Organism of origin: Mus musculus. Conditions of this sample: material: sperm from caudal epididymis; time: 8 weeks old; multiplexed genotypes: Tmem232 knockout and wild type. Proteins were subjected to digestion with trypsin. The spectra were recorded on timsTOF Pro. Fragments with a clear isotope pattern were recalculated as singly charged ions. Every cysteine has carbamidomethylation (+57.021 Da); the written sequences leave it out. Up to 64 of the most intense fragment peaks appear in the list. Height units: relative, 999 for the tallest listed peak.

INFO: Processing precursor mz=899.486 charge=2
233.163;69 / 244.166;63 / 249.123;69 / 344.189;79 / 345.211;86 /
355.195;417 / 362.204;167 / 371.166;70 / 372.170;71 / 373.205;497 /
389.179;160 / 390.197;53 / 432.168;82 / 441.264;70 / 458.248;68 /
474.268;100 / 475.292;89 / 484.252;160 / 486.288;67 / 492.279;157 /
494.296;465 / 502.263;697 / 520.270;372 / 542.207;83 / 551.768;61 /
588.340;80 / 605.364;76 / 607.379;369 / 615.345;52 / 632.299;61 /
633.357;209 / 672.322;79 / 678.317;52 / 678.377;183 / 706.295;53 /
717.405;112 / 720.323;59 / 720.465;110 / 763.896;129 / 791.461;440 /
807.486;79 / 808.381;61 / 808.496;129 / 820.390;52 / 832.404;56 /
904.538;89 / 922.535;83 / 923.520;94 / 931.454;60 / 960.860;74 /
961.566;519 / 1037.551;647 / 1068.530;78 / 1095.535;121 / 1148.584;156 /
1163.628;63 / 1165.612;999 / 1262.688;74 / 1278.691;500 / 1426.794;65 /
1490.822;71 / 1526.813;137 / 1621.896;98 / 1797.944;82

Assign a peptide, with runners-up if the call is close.
SAITFIQDDSLLSFLK, probability 99%

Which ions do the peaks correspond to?
* 1165.612 = y10+
* 502.263 = b5-H2O+
* 1037.551 = y9+
* 1278.691 = y11+
* 373.205 = b4+
* 494.296 = y4+
* 355.195 = b4-H2O+
* 520.270 = b5+
* 607.379 = y5+
* 633.357 = b6+
* 362.204 = internal ITF
* 492.279 = a5+
* 1148.584 = y10-NH3+
* 1526.813 = y13+
* 763.896 = y13++
* 720.465 = y6+
* 1621.896 = y14-H2O+
* 475.292 = internal ITFI
* 345.211 = a4+
* 922.535 = y8+
* 807.486 = y7+
* 605.364 = a6+
* 249.123 = internal TF
* 244.166 = a3+
* 615.345 = b6-H2O+

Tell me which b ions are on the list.
b4, b5 and b6.

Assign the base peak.
Ion y10+ is the peak at m/z 1165.612: the last 10 residues (QDDSLLSFLK), charge 1+.